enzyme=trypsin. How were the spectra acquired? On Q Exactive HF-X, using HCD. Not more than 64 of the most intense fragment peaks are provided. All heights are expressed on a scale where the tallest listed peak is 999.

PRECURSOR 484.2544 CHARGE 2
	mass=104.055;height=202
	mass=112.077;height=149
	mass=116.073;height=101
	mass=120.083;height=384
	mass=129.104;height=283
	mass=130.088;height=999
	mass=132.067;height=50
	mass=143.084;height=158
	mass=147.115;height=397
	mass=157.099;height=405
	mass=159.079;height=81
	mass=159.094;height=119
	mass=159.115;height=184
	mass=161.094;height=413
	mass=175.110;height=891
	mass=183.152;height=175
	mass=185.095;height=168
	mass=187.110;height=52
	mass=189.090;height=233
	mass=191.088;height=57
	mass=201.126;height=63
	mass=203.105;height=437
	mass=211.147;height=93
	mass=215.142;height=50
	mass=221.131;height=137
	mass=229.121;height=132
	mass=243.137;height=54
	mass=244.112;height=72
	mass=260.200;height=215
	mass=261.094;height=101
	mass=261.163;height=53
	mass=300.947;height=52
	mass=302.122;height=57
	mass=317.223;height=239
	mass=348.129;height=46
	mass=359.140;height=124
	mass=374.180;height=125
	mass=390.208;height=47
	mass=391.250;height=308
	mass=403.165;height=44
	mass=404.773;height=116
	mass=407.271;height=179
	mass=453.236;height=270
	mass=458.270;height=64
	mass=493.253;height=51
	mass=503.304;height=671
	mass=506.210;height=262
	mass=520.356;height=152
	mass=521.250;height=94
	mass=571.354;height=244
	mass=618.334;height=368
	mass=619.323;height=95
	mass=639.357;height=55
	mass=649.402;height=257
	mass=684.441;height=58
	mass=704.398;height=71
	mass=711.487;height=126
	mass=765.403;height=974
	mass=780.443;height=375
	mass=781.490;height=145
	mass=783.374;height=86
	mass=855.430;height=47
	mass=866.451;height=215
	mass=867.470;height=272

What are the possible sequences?
TTFDWGIK
Chance of being right: 99%

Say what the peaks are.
[(130.088, "y1-NH3"), (765.403, "y6"), (175.110, "a2"), (503.304, "y4"), (203.105, "b2"), (147.115, "y1"), (120.083, "imm F"), (618.334, "y5"), (129.104, "y1-H2O"), (506.210, "internal-FDWG"), (317.223, "y3"), (260.200, "y2"), (866.451, "y7"), (185.095, "b2-H2O"), (359.140, "internal-DWG"), (159.094, "imm W"), (244.112, "internal-WG")]
Probably mixed in: TSMEIFIK, 2+, precursor 484.77. Ions: b2 189.090, y3 407.271, y4 520.356, y5 649.402, y6 780.443